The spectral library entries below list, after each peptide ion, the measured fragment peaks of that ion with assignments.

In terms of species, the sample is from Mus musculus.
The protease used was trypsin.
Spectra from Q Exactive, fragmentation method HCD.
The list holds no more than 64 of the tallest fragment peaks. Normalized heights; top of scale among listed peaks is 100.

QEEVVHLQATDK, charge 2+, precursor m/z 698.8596
129.066 14
129.102 81 y_1-H2O
130.086 56 y_1-NH3
136.075 14
147.113 77 y_1
175.119 17
183.113 16
195.076 27
201.123 16 int EV-CO
212.103 33
213.086 27
226.118 21
229.117 12 int EV
230.113 38 a_2
237.136 14 int VH
240.098 42 b_2-H2O
241.081 65 b_2-NH3
242.149 14 int LQ
244.129 14 y_2-H2O
244.164 29
251.150 23 int HL
258.108 37 b_2
262.139 57 y_2
342.129 18
356.218 15
361.198 17
363.187 45 y_3
369.140 43 b_3-H2O
370.124 75 b_3-NH3
379.208 23 int HLQ
387.149 45 b_3
406.716 23 y_7^2+
434.224 50 y_4
440.214 13
441.198 30
450.244 15 int HLQA
468.208 41 b_4-H2O
469.193 41 b_4-NH3
473.242 12 b_8-H2O^2+
486.219 19 b_4
544.273 15 y_5-H2O
545.258 30 y_5-NH3
562.283 46 y_5
567.277 28 b_5-H2O
568.271 14
588.335 24
666.321 19
675.367 71 y_6
677.329 12
681.348 14
689.851 40 parent-H2O^2+
690.347 63 parent-NH3^2+
704.336 21 b_6-H2O
705.317 40 b_6-NH3
794.415 14 y_7-H2O
812.426 100 y_7
817.421 11 b_7-H2O
818.409 16 b_7-NH3
835.431 11 b_7
911.494 57 y_8
946.466 18 b_8-NH3
1010.566 19 y_9
1017.505 11 b_9-NH3
1139.607 27 y_10
Conf.: 99%